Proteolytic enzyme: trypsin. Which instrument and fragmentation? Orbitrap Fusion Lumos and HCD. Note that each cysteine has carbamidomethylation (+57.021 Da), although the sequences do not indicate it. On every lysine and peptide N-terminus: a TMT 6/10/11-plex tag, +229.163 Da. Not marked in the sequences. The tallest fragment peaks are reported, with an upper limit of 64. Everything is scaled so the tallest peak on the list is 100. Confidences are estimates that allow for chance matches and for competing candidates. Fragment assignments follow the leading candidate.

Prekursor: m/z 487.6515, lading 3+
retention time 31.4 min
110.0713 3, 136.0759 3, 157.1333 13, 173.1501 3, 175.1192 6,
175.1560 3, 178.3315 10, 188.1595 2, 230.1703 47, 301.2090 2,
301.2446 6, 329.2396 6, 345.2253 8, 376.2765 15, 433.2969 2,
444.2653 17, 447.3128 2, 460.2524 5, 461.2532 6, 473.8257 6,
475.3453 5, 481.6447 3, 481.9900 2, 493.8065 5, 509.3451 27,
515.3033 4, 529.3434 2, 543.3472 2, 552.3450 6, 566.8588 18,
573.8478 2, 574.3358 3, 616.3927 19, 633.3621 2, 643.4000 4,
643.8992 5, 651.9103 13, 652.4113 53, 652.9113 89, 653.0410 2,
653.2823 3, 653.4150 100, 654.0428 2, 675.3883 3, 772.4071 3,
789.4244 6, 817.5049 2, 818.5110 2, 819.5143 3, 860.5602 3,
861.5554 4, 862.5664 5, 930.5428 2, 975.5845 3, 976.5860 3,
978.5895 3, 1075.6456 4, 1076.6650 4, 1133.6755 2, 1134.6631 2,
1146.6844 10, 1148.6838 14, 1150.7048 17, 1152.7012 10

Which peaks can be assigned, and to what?
230.1703 [whole tag] | 301.2446 [a1] | 329.2396 [b1] | 376.2765 [y1] | 444.2653 [b2] | 473.8257 [y5++] | 475.3453 [y2] | 481.6447 [prec-H2O+++] | 493.8065 [b6++] | 509.3451 [y6++] | 515.3033 [b3] | 566.8588 [y7++]

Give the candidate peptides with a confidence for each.
VDAGGKVK [very strong]